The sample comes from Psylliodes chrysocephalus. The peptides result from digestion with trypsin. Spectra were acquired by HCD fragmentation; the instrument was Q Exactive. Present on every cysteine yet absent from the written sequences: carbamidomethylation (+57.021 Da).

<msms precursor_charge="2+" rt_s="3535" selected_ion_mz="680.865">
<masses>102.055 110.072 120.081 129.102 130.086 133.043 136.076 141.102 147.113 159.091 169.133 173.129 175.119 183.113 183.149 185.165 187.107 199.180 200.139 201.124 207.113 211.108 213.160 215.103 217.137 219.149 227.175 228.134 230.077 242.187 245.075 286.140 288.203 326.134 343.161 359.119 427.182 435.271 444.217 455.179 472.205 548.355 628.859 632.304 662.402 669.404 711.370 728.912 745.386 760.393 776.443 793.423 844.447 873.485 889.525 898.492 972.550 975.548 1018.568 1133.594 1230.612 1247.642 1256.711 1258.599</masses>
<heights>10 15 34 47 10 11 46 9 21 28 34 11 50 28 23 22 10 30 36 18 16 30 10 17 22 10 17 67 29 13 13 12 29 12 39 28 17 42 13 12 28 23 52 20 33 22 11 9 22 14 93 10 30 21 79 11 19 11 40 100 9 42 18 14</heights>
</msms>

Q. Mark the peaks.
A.
175.119,y1
288.203,y2
435.271,y3
548.355,y4
662.402,y5
776.443,y6
889.525,y7
1018.568,y8
1133.594,y9
1247.642,y10
228.134,b2
343.161,b3
472.205,b4
1230.612,y10-17
211.108,b2-17
326.134,b3-17
455.179,b4-17
200.139,a2
230.077,internal ND
245.075,internal DE
359.119,internal NDE
102.055,E immonium
120.081,F immonium

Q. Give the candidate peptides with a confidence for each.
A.
1) INDELNNLFLR [99%]

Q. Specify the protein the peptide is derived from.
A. TOM1-like protein 2 (PSYICH_LOCUS3238, A0A9P0CEP8), residues 281 to 291.

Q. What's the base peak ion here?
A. m/z 1133.594 is assigned as y9, that is, the last 9 residues (DELNNLFLR), charge 1+.

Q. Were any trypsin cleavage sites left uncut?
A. Zero missed sites.

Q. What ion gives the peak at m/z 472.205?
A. The peak at m/z 472.205 comes from b4, that is, the first 4 residues (INDE), charge 1+.